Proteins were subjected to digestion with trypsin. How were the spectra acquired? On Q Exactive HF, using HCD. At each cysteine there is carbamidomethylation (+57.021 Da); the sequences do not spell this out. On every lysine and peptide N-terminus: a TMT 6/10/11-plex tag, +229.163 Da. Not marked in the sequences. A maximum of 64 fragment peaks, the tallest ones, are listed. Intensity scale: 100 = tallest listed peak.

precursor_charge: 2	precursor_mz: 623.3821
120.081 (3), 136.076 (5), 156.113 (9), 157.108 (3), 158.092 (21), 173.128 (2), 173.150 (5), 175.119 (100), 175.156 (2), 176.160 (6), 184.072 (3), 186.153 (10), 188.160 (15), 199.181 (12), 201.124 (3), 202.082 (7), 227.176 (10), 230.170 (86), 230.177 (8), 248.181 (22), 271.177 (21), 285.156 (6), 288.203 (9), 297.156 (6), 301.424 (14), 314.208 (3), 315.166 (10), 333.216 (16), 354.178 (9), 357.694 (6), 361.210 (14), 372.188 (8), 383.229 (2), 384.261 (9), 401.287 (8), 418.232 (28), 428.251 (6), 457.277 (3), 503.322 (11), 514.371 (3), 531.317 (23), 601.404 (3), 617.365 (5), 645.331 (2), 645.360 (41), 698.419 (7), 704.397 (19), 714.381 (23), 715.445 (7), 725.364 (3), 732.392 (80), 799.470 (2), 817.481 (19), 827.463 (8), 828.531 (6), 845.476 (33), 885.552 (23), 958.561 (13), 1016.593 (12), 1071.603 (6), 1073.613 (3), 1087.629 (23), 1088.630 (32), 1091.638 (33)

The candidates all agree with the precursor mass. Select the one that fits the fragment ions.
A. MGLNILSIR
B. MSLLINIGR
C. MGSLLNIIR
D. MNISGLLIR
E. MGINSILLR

E - MGINSILLR.

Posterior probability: 0.99
Assigned peaks: 175.119 y1; 288.203 y2; 401.287 y3; 514.371 y4; 601.404 y5; 715.445 y6; 828.531 y7; 885.552 y8; 361.210 b1; 418.232 b2; 531.317 b3; 645.360 b4; 732.392 b5; 845.476 b6; 958.561 b7; 157.108 y1-H2O; 158.092 y1-NH3; 271.177 y2-NH3; 384.261 y3-NH3; 698.419 y6-NH3; 714.381 b5-H2O; 827.463 b6-H2O; 333.216 a1; 503.322 a3; 617.365 a4; 704.397 a5; 817.481 a6; 173.128 int SI-CO; 184.072 int NS-H2O; 199.181 int IL-CO; 201.124 int SI; 202.082 int NS; 227.176 int IL; 285.156 int GIN; 297.156 int INS-H2O; 314.208 int SIL; 315.166 int INS; 372.188 int GINS; 428.251 int INSI; 230.170 cleaved tag